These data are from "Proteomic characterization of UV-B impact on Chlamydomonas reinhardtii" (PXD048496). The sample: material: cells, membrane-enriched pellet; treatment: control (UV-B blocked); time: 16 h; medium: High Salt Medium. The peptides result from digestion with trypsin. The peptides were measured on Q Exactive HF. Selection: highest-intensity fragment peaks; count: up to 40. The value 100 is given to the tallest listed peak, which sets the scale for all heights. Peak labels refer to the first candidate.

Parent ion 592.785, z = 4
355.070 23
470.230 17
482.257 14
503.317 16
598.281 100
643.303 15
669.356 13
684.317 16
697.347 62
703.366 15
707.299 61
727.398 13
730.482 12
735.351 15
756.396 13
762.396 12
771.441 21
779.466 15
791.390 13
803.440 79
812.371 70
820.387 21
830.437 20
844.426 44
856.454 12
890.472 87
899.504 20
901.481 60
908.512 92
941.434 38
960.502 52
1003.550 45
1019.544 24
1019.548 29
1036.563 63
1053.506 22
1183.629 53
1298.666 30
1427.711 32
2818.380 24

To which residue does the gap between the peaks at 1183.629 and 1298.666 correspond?
The step is 115.037; aspartate (D) has residue mass 115.027 and matches it.

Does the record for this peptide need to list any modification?
The answer is no.

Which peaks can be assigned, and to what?
503.317 -> y4 | 598.281 -> b6 | 669.356 -> a7 | 684.317 -> int(PKEDVD) | 697.347 -> b7 | 779.466 -> y6 | 812.371 -> b8 | 908.512 -> y7 | 941.434 -> b9 | 1019.544 -> y8-NH3 | 1036.563 -> y8 | 1183.629 -> y9 | 1298.666 -> y10 | 1427.711 -> y11

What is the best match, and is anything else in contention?
AGPKEDVDEEDFQEYLKEVK (99%)

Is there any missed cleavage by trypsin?
2 skipped, after K4 and K17.

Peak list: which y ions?
y4, y6, y7, y8, y9, y10 and y11.